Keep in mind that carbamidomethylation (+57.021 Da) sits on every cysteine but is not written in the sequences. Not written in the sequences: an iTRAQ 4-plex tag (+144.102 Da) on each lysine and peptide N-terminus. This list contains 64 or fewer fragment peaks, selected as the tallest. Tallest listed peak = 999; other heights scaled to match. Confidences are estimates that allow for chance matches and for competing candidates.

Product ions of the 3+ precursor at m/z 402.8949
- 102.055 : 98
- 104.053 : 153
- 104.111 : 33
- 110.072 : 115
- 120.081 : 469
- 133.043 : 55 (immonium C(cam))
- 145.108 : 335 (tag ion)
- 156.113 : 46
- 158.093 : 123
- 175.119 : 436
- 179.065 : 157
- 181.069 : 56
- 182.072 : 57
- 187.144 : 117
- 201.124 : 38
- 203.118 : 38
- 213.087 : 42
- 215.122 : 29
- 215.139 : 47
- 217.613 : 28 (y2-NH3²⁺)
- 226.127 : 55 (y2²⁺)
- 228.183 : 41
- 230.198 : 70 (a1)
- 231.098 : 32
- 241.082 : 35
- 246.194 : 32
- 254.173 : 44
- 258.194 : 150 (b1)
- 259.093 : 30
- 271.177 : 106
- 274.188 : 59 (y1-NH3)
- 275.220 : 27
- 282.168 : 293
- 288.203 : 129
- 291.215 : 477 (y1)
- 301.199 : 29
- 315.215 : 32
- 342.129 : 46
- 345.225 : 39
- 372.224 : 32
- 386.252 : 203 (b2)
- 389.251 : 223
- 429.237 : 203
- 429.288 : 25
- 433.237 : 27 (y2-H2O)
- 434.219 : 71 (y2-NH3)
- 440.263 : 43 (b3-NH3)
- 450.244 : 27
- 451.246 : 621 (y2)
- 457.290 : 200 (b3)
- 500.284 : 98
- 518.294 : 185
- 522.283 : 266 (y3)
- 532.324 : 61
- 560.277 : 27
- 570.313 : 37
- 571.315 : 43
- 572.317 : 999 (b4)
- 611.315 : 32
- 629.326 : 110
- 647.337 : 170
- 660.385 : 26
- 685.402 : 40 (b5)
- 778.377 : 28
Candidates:
* IQADIACK [high, 99%]
Modified residues: only the fixed ones
Chemical formula: C46[13C]6H91N13[15N]2O15S
Calculated monoisotopic mass: 1205.6682 Da
Explained intensity: 46%
Cleavages seen: 7 of 7
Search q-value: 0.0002
Protein: Tektin-2 (Tekt2, Q922G7)
Protein positions: 373-380
Species: Mus musculus
Precursor neutral mass: 1205.663 Da

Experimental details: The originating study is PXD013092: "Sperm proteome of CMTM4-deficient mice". The sample was obtained from Mus musculus. Conditions of this sample: material: sperm; itraq mix: Cmtm4 knockout and wild type. The protease used was trypsin. These spectra were measured on Q Exactive.